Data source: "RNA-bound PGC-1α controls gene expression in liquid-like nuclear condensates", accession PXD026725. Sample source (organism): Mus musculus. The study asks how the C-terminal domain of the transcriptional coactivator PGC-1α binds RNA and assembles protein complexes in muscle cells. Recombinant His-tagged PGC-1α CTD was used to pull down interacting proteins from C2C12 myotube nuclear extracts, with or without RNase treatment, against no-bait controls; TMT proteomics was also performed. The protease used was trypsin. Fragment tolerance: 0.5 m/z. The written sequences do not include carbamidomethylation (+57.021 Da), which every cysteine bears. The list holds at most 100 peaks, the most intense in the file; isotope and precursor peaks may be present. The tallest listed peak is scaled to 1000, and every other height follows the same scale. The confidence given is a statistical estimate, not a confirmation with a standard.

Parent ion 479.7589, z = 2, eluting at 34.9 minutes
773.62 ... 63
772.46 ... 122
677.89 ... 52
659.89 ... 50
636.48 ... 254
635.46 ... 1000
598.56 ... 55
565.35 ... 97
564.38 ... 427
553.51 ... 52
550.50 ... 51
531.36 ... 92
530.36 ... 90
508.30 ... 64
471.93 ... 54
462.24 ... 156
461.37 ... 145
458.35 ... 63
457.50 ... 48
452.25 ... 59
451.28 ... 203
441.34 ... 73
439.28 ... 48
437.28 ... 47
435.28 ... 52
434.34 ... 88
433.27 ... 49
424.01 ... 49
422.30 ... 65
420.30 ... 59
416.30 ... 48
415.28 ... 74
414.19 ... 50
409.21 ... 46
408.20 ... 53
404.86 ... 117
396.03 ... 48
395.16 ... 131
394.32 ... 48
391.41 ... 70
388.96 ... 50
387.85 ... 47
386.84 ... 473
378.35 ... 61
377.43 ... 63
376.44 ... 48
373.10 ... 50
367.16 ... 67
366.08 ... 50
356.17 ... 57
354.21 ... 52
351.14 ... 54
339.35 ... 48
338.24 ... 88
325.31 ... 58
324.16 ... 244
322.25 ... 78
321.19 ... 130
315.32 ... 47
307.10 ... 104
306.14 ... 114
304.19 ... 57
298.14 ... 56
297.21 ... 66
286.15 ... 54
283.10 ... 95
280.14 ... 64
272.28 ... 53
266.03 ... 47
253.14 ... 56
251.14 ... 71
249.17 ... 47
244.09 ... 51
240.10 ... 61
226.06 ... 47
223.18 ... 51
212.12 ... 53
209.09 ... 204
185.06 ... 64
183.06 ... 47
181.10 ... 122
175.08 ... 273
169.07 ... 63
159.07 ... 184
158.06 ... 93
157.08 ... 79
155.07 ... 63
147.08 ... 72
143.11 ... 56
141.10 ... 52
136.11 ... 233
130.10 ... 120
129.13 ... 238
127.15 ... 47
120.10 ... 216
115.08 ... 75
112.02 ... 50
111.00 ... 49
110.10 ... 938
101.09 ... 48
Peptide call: DAHALIYR (confidence 99%)
Modifications: none; Elemental formula: C43H67N13O12; Calculated mass: 957.5032 Da; Precursor mass error: +0.0 ppm; Backbone bonds with an ion: 6 of 7; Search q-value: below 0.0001; Taxon: Mus musculus; Observed mass: 957.503 Da; Order taken from the database: D1-A2
Ions assigned: 635.46 y5; 110.10 immonium H; 386.84 y6++; 564.38 y4; 175.08 y1; 636.48 y5 13C; 324.16 b3; 136.11 immonium Y; 451.28 y3; 159.07 a2; 395.16 b4; 321.19 y2-NH3; 772.46 y6; 306.14 b3-H2O; 565.35 y4 13C; 158.06 y1-NH3; 338.24 y2; 434.34 y3-NH3; 157.08 y1-H2O; 508.30 b5; 773.62 y6 13C; 169.07 b2-H2O; 452.25 y3 13C; 433.27 y3-H2O; 396.03 b4 13C